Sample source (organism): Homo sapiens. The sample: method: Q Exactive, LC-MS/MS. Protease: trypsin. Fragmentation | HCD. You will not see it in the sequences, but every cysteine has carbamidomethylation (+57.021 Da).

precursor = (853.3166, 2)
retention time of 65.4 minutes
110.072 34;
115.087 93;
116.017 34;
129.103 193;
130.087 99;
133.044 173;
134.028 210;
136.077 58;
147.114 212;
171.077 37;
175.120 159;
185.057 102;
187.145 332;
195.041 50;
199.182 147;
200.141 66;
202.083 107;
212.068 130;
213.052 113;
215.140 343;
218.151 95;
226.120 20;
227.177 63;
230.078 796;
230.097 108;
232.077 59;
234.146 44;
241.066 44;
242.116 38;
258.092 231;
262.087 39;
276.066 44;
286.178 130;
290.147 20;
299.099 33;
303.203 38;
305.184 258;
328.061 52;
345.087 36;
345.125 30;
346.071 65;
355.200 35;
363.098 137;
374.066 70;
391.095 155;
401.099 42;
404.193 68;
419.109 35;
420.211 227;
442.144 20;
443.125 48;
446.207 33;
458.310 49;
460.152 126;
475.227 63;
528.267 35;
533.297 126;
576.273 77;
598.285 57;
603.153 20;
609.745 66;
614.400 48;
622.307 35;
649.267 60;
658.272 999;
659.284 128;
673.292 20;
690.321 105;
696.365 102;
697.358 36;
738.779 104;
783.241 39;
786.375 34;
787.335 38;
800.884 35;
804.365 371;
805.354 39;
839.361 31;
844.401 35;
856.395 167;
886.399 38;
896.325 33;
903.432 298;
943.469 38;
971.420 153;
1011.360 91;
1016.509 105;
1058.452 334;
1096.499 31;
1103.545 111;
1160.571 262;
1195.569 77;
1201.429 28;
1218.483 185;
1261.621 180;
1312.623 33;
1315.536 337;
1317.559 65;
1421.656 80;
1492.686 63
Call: DN(+0.98)CPCSDCYLDSAK, probability 0.99
Molecular formula: C66H100N18O29S3 | Intensity explained: 40% | Bond coverage: 11 of 13 | Taxon: Homo sapiens | Observed mass: 1704.619 Da
What each peak is: 147.11 (y1 +K); 218.15 (y2 +A); 305.18 (y3 +S); 420.21 (y4 +D); 533.30 (y5 +L); 696.37 (y6 +Y); 856.40 (y7 +C); 971.42 (y8 +D); 1058.45 (y9 +S); 1218.48 (y10 +C); 609.75 (y10 2+); 1315.54 (y11 +P); 658.27 (y11 2+); 391.10 (b3 +DN(+0.98)C); 129.10 (y1-H2O); 130.09 (y1-NH3); 200.14 (y2-H2O); 839.36 (y7-NH3); 649.27 (y11-H2O 2+); 213.05 (b2-H2O); 374.07 (b3-NH3); 363.10 (a3); 345.13 (internal-PCS); 460.15 (internal-PCSD); 133.04 (imm(C(cam))); 136.08 (imm(Y))